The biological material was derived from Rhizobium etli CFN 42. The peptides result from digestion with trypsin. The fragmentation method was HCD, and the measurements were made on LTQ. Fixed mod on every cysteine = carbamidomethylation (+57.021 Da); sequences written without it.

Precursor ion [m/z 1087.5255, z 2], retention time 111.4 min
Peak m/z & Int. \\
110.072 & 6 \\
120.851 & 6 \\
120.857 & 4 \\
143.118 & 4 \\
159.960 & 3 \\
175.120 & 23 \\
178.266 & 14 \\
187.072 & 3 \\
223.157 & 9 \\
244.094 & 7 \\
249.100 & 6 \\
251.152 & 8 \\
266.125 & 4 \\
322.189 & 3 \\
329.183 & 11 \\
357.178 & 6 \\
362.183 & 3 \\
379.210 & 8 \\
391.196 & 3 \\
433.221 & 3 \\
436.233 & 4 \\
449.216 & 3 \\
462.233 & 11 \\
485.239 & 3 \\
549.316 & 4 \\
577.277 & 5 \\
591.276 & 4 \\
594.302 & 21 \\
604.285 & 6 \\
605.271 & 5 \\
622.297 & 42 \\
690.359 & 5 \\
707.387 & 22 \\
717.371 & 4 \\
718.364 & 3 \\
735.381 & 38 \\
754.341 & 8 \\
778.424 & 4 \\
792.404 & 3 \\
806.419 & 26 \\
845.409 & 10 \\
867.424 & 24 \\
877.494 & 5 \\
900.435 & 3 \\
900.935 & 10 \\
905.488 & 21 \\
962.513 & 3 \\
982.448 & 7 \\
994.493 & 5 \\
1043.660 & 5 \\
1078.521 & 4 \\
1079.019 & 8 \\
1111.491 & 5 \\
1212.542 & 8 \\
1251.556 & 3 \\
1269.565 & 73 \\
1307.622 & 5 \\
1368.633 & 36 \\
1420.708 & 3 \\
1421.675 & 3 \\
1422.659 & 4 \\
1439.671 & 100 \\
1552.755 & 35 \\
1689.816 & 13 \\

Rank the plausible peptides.
GEGIQHIAVGTEDIYEATDR
Est. probability: 0.99

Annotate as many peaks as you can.
imm(H) 110.072
y1 175.120
b2 187.072
internal-HI-CO 223.157
b3 244.094
internal-HI 251.152
internal-QH 266.125
internal-HIA 322.189
a4 329.183
b4 357.178
internal-IQH 379.210
y3 391.196
internal-GIQH 436.233
y4 462.233
b5 485.239
y5 591.276
a6 594.302
b6-H2O 604.285
b6-NH3 605.271
b6 622.297
a7 707.387
b7-H2O 717.371
b7 735.381
y6 754.341
a8 778.424
b8 806.419
y15 2+ 845.409
y7 867.424
a9 877.494
y16-H2O 2+ 900.435
y16-NH3 2+ 900.935
b9 905.488
b10 962.513
y8 982.448
y18 2+ 994.493
precursor-H2O 2+ 1078.521
precursor-NH3 2+ 1079.019
y9 1111.491
y10 1212.542
y11-H2O 1251.556
y11 1269.565
b13 1307.622
y12 1368.633
b14 1420.708
y13 1439.671
y14 1552.755
y15 1689.816

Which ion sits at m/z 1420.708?
The ion b14 gives the peak at m/z 1420.708; it corresponds to the first 14 residues (GEGIQHIAVGTEDI), charge 1+.

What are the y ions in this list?
y1, y3, y4, y5, y6, y7, y8, y9, y10, y11, y12, y13, y14, y15 and y18.